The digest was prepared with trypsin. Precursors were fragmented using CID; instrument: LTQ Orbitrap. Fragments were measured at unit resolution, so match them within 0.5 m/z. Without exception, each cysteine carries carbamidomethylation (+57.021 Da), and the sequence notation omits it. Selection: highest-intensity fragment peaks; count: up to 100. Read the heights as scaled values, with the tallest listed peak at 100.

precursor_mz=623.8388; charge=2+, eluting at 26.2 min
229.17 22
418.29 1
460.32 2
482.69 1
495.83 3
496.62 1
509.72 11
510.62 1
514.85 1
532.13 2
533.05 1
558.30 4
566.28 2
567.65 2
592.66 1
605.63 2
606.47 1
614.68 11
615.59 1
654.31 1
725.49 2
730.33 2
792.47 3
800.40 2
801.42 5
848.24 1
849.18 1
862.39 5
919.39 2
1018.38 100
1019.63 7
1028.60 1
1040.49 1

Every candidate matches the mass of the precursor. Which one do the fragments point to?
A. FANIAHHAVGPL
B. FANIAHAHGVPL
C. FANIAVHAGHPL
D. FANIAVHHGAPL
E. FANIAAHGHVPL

Option B, FANIAHAHGVPL.

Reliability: very high, 99%
Assignments: y(2)+ at 229.17, b(10)++ at 509.72, b(11)++ at 558.30, prec-H2O++ at 614.68, b(6)+ at 654.31, y(7)+ at 730.33, y(8)+ at 801.42, b(8)+ at 862.39, b(9)+ at 919.39, b(10)+ at 1018.38